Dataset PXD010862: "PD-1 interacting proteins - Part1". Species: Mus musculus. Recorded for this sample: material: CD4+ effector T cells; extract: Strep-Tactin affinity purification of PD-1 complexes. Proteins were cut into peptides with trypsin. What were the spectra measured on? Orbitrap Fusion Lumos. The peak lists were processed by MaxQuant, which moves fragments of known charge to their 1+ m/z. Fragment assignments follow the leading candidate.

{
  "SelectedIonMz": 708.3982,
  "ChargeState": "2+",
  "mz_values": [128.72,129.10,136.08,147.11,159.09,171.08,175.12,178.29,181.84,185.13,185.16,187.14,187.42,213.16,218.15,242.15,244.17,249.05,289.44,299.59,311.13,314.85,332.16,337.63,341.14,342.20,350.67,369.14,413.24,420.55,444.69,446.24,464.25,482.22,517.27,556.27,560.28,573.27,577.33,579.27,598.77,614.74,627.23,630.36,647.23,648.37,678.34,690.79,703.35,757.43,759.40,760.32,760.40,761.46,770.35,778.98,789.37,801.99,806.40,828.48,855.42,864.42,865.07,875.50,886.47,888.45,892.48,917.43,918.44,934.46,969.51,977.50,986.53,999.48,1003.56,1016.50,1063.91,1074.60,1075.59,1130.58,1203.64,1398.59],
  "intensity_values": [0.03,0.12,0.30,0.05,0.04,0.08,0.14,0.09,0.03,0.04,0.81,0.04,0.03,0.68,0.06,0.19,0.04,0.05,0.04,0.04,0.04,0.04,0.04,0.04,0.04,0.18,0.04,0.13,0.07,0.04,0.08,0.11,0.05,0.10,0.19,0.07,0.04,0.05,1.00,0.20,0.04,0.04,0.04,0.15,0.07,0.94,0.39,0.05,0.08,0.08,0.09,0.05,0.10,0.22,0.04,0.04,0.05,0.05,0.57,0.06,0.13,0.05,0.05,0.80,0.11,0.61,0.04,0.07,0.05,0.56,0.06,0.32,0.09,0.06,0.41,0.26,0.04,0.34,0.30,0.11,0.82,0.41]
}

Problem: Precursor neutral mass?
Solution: In daltons, 1414.782, from (m/z − 1.00728) × 2.

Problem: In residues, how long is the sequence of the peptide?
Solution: It has 13 residues.

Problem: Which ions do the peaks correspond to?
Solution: y1 +K = 147.11 | y5 = 577.33 | y6 +A = 648.37 | y7 +I = 761.46 | y8 +N = 875.50 | y9 +Q = 1003.56 | y10 +A = 1074.60 | y11 +E = 1203.64 | b2 +LV = 213.16 | b3 +E = 342.20 | b4 +A = 413.24 | y1-H2O = 129.10 | y6-H2O = 630.36 | y9-NH3 = 986.53 | a2 = 185.16 | int. IA = 185.13 | int. PSF = 332.16

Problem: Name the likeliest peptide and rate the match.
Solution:
1. LVEAQNIAPSFVK, probability 99%

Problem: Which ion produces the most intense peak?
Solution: Peak m/z 577.33 -> y5: the last 5 residues (PSFVK), charge 1+.

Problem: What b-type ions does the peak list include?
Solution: b2, b3 and b4.

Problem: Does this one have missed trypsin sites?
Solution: Zero missed sites.